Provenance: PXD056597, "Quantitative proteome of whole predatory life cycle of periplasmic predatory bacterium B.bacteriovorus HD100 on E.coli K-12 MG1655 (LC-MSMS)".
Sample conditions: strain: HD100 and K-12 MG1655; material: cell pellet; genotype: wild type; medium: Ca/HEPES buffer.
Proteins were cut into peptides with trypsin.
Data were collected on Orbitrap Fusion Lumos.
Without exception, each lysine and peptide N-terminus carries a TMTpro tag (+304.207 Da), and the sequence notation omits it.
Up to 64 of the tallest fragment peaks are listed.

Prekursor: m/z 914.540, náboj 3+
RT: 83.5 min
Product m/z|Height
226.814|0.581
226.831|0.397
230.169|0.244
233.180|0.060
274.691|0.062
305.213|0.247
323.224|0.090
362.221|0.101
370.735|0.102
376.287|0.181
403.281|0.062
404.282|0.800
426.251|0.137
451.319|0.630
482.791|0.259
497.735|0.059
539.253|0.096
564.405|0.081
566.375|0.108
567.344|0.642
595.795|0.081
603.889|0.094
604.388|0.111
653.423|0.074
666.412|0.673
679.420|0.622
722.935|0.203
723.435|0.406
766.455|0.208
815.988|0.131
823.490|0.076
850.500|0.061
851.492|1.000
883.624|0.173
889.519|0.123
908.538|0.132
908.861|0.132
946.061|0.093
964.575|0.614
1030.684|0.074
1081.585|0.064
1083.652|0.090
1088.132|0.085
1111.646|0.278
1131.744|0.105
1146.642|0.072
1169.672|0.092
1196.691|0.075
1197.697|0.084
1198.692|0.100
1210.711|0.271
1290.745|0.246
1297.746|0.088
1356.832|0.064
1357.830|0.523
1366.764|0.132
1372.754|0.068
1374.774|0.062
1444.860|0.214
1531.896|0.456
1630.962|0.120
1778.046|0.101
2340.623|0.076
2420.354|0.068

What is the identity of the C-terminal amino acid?
K (lysine).

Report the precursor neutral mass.
It is 2740.598 Da, since (m/z − 1.00728) × 3 gives that value.

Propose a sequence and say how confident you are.
VYVGQLFVSSPETFKK
Certainty: 99%
Could also be: -

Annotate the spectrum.
451.319 -> y1, 883.624 -> y2, 1030.684 -> y3, 1131.744 -> y4, 566.375 -> y4 2+, 1357.830 -> y6, 679.420 -> y6 2+, 1444.860 -> y7, 722.935 -> y7 2+, 1531.896 -> y8, 766.455 -> y8 2+, 1630.962 -> y9, 815.988 -> y9 2+, 1778.046 -> y10, 889.519 -> y10 2+, 946.061 -> y11 2+, 1088.132 -> y14 2+, 1169.672 -> y15 2+, 404.282 -> b1, 567.344 -> b2, 666.412 -> b3, 723.435 -> b4, 851.492 -> b5, 964.575 -> b6, 1111.646 -> b7, 1210.711 -> b8, 1297.746 -> b9, 1366.764 -> b10-H2O, 376.287 -> a1, 1083.652 -> a7, 908.538 -> p-H2O 3+, 908.861 -> p-NH3 3+, 305.213 -> cleaved tag

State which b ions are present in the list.
b1, b2, b3, b4, b5, b6, b7, b8 and b9.

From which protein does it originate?
Chalcone isomerase domain-containing protein (Bd1761, Q6MM80), residues 89 to 104.